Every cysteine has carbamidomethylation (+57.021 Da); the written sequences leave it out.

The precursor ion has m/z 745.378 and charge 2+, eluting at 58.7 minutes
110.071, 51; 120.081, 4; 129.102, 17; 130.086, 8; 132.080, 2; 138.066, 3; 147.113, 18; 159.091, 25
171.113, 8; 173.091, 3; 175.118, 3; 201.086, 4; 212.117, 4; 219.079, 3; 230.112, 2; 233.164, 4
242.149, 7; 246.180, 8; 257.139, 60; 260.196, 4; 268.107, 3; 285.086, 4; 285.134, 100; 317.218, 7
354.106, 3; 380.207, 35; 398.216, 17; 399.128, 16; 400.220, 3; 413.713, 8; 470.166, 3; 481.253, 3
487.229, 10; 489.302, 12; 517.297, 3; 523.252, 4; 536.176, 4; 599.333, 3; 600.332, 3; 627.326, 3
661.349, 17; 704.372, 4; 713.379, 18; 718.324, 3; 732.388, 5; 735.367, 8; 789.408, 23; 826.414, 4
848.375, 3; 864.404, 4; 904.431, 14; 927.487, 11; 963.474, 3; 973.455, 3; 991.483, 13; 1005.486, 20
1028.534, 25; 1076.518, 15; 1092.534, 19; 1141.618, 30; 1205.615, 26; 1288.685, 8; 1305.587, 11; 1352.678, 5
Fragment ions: y1 +K = 147.113, y2 +V = 246.180, y3 +A = 317.218, y5 +AE = 517.297, y7 +AM(ox) = 735.367, y10 +GAQ = 991.483, y11 +T = 1092.534, y12 +I = 1205.615, y13 +F = 1352.678, b2 +HF = 285.134, b3 +I = 398.216, b6 +TGA = 627.326, b8 +QA = 826.414, b8++ = 413.713, b9 +M(ox) = 973.455, b9++ = 487.229, y1-H2O = 129.102, y1-NH3 = 130.086, y6-CH4SO = 600.332, y10-CH4SO = 927.487, y11-CH4SO = 1028.534, y12-CH4SO = 1141.618, y13-CH4SO = 1288.685, b3-H2O = 380.207, b4-H2O = 481.253, a2 = 257.139, parent-CH4SO++ = 713.379, internal AV = 171.113, internal AE-CO = 173.091, internal AE = 201.086, internal AM(ox) = 219.079, internal TGA = 230.112, Imm-H = 110.071, Imm-F = 120.081
Hits: {"HFITGAQAM(ox)AEAVK": "99%"}
Mods: oxidation on M9 | Molecular formula: C65H104N18O20S | Matched intensity: 71% | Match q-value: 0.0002 | Measured neutral mass: 1488.741 Da

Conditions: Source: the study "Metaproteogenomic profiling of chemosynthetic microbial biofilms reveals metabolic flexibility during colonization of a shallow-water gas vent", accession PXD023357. Recorded for this sample: organism: microbial mat metagenome (Epsilon- and Gammaproteobacteria); material: filamentous microbial biofilm; setting: shallow-water marine gas vent, about 3 m depth; extract: total protein, Laemmli buffer and urea, in-gel trypsin digest; method: label-free nanoLC-MS/MS, C18, Q Exactive HF, data-dependent acquisition. Digested with trypsin.